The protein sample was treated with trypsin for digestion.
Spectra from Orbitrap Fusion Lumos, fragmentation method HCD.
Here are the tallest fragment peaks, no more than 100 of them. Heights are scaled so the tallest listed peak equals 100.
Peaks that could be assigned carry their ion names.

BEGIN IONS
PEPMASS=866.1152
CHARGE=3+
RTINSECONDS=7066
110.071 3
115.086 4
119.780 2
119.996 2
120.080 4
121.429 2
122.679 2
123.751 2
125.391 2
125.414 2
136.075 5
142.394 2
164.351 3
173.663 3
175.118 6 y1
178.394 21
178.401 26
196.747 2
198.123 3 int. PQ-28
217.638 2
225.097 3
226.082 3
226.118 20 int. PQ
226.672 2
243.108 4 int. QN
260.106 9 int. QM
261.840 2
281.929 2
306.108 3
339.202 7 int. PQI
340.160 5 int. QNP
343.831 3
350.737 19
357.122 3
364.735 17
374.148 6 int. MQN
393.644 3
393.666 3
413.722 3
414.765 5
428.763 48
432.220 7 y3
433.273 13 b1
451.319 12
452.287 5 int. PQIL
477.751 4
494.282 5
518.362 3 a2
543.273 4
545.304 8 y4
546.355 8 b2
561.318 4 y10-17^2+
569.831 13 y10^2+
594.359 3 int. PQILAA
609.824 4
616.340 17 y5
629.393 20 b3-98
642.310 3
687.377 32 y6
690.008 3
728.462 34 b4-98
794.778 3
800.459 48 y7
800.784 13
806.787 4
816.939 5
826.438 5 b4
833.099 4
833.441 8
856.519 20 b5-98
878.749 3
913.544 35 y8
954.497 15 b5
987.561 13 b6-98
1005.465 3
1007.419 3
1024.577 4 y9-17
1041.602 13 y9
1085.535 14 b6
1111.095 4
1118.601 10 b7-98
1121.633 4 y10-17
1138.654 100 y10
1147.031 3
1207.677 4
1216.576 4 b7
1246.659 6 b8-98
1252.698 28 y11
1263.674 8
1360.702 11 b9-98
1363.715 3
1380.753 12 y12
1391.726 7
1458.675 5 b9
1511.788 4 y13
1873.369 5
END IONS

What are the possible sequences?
{"[TMTpro]-QLT[Phospho]VQMMQNPQILAALQER": 0.99}